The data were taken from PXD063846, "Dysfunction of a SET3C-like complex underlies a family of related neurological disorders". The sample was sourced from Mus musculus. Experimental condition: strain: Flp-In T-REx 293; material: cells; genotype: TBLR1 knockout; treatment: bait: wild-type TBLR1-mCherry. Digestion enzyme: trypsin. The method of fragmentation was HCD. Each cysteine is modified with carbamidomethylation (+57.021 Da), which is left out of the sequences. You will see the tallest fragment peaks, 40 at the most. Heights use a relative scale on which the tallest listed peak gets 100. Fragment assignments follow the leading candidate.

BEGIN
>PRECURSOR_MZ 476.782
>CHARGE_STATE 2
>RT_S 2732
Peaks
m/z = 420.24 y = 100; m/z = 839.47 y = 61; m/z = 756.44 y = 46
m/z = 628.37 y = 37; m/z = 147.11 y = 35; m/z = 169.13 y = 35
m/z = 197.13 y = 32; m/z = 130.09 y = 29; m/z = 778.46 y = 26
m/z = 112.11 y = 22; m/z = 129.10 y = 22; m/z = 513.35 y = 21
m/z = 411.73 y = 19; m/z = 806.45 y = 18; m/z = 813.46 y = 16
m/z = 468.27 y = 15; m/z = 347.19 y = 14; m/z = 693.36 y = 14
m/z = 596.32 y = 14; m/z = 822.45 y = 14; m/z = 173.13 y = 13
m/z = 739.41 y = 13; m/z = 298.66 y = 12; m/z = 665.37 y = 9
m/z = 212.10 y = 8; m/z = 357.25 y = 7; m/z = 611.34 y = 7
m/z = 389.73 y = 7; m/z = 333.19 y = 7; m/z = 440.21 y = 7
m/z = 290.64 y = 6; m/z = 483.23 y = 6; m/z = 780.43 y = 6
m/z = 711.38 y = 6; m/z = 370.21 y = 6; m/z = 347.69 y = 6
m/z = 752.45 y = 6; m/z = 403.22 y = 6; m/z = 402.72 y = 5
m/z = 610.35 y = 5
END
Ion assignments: nothing assigned
Proposed peptides: unknown
Observed mass: 951.549 Da